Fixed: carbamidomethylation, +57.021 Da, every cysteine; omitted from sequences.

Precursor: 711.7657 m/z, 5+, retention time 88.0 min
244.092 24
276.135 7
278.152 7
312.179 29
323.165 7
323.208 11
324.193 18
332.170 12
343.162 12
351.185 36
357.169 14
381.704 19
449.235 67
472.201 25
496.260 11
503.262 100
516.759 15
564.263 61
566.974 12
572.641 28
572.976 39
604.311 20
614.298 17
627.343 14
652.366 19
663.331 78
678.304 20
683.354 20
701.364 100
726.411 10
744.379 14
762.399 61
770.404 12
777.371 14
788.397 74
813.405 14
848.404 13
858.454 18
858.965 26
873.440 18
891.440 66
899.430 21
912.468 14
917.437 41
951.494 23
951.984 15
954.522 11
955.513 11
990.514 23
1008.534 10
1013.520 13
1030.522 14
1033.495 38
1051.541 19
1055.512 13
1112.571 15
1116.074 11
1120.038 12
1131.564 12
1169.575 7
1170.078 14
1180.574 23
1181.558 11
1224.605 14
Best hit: QVILTDHNEFQQSIADIREVEVVEVVDHHR
Match probability: 90%
Alternative assignments: none close
PTMs: none | Elemental formula: C154H244N46O51 | Precursor mass error: +0.2 ppm | Intensity explained: 54% | Cleavages seen: 10 of 29 | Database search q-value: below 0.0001 | Source protein: Probable manganese-dependent inorganic pyrophosphatase (ppaC, O68579) | Protein positions: 71-100 | Species: Streptococcus mutans | Residues the ladder does not order: Q1-Q12, S13-I14, A15-D16, I17-V22, H29-R30
Explained peaks: int. NE 244.092 | int. FQ 276.135 | y2 312.179 | y5-H2O++ 323.165 | b3-H2O 323.208 | b3-NH3 324.193 | y5++ 332.170 | y6++ 381.704 | y3 449.235 | b9-H2O++ 516.759 | y4 564.263 | y14+++ 572.641 | y14+++ 13C 572.976 | b6-H2O 652.366 | y5 663.331 | y18+++ 701.364 | y6-H2O 744.379 | y6 762.399 | y14++ 858.454 | y7-H2O 873.440 | y7 891.440 | y16++ 951.494 | y8 990.514 | b9-NH3 1033.495 | y18++ 1051.541 | b10-NH3 1180.574 | b21-H2O++ 1224.605

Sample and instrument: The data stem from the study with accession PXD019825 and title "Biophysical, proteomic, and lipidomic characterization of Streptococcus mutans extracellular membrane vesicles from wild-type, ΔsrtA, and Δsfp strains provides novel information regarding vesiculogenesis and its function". Sample organism: Streptococcus mutans serotype C. Sample details: material: cytoplasmic membrane; medium: Terleckyj defined medium; genotype: srtA deletion. The enzyme used for digestion was trypsin. Instrument for these spectra: Q Exactive HF.